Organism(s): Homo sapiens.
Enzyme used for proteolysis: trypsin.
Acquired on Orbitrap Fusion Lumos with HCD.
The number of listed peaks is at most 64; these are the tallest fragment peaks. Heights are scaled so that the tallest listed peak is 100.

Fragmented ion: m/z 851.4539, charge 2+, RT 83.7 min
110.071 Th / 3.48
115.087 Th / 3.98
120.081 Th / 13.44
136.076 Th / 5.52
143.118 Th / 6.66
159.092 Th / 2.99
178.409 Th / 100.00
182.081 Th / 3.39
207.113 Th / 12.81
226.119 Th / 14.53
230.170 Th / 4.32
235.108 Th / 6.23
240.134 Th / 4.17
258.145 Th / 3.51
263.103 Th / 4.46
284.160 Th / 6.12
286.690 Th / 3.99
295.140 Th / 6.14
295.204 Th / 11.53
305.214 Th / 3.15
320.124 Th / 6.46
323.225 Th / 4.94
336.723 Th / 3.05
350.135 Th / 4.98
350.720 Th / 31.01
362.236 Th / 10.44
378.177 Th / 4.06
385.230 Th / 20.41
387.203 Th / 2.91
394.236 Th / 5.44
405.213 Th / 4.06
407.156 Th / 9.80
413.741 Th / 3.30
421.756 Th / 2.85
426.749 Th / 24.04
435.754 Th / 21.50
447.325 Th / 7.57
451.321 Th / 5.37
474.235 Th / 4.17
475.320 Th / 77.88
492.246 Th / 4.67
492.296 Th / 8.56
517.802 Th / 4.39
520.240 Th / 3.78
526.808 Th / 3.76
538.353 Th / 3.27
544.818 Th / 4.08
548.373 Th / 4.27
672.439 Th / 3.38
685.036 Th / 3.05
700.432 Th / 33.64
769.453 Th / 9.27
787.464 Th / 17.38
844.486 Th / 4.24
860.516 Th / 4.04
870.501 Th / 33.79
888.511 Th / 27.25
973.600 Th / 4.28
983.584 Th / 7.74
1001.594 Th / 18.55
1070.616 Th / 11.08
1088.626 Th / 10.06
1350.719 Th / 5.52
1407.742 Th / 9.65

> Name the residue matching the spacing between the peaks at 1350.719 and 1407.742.
The gap comes to 57.023. The residue that fits is glycine (G), residue mass 57.021.

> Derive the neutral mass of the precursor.
Evaluating 2 × (m/z − 1.00728) gives 1700.893 Da.

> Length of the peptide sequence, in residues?
Residue count: 13.

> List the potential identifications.
* [+304.2071]-GLPQSTISFDGIY [high, 99%]

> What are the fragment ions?
immonium F 120.081 | immonium Y 136.076 | y1 182.081 | int(SF-CO) 207.113 | int(PQ) 226.119 | int(SF) 235.108 | int(FD) 263.103 | tag ion 305.214 | int(FDG) 320.124 | int(SFD) 350.135 | b1 362.236 | int(SFDG) 407.156 | a2 447.325 | b2 475.320 | a4 672.439 | b4 700.432 | b5-H2O 769.453 | b5 787.464 | a6 860.516 | b6-H2O 870.501 | b6 888.511 | a7 973.600 | b7-H2O 983.584 | b7 1001.594 | b8-H2O 1070.616 | b8 1088.626 | b10 1350.719 | b11 1407.742

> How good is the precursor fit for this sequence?
The calculated value is m/z 851.4546, and the resulting error is -0.8 ppm.

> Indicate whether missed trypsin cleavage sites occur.
Missed cleavages: none.